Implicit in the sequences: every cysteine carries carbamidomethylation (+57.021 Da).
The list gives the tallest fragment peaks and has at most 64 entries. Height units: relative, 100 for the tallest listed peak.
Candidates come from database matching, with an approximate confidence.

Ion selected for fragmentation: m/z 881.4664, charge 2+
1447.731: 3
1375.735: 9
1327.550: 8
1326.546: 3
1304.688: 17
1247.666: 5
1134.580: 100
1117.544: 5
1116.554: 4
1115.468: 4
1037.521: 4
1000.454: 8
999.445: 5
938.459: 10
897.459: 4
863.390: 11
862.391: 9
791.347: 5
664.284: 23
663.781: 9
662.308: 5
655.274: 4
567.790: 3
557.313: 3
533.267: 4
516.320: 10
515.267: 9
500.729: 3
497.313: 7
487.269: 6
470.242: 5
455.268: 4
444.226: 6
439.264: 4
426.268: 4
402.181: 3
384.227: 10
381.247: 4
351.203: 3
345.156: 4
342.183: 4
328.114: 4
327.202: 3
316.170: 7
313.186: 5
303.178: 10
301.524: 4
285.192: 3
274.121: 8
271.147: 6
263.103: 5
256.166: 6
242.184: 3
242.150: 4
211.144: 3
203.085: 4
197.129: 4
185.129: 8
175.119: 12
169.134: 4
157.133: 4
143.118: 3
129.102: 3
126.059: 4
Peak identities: 157.133 [a2], 169.134 [int. PV-CO], 175.119 [y1], 185.129 [b2], 197.129 [int. PV], 203.085 [int. AM], 211.144 [int. LP], 242.150 [int. AGL], 274.121 [int. AMA], 313.186 [int. AAGL], 316.170 [b3], 487.269 [a6], 515.267 [b6], 516.320 [y4], 567.790 [y10++], 938.459 [y8], 1037.521 [y9], 1117.544 [y10-NH3], 1134.580 [y10], 1247.666 [y11], 1304.688 [y12], 1375.735 [y13]
Potential peptides:
- LAMAAGLPVGYSDEVLR 99%
Error: +2.9 ppm
Matched intensity: 51%
Backbone bonds with an ion: 10 of 16
Taxon: Streptomyces peucetius

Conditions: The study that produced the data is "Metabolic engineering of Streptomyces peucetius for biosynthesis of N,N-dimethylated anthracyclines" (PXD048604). Sample species: Streptomyces peucetius subsp. caesius. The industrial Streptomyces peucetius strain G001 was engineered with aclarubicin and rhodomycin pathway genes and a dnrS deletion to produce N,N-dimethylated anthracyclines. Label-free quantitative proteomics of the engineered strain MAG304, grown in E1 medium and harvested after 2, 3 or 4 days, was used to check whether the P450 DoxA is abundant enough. Protein digestion was performed with trypsin. Fragmentation by HCD; spectra measured on Q Exactive HF.